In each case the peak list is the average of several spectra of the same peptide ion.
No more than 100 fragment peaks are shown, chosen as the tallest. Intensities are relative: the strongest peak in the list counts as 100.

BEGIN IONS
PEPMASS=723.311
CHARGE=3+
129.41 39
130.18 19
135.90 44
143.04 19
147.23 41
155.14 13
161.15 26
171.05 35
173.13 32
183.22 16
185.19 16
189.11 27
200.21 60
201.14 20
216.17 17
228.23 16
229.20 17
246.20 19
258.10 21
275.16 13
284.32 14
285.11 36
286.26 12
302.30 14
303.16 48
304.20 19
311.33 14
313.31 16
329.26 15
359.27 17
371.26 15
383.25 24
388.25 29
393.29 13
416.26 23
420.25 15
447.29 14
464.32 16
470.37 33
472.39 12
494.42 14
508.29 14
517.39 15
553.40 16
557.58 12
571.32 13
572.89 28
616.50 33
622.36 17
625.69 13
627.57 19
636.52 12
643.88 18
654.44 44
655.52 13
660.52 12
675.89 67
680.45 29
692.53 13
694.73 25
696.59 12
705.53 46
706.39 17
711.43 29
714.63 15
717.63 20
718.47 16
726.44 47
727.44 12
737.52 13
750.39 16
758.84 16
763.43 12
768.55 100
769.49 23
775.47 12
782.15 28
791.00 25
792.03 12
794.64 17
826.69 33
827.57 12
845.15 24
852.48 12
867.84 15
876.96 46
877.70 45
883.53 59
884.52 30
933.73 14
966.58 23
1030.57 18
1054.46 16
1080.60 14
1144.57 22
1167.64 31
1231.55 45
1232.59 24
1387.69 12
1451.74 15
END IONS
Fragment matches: y8 = 768.55, y9 = 883.53, b3 = 303.16, y14 2+ = 726.44, y17 2+ = 876.96, y12 = 1231.55, y6 = 654.44, y4 = 470.37, y16 2+ = 826.69, y12 2+ = 616.50, y9 M+1 = 884.52, y7 = 711.43, y11 2+ = 572.89, b2 or y1 = 189.11, a2 = 161.15, y15 2+ = 791.00, y3 = 383.25, y12 M+1 = 1232.59, b4 = 416.26, y8 M+1 = 769.49, y11 = 1144.57, y2 = 246.20, y10 = 1030.57, y2-NH3 = 229.20, y2-H2O = 228.23, y14 = 1451.74, b5 = 517.39, y18 2+ = 933.73, y6 M+1 = 655.52, a3 = 275.16
Proposed peptides: {"STNITAEGYSNM[Oxidation]DGGPSSHGK[Acetyl]": "99%"}
Mods: oxidation on M12 and acetylation on K21 | Matched intensity: 39% | Order not fixed by the main ion series: S1-N3, G8-Y9, P16-S17, G20-K21

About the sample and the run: This one is from Zea mays. Note that fragmentation was by HCD. Fragment tolerance: 0.5 m/z.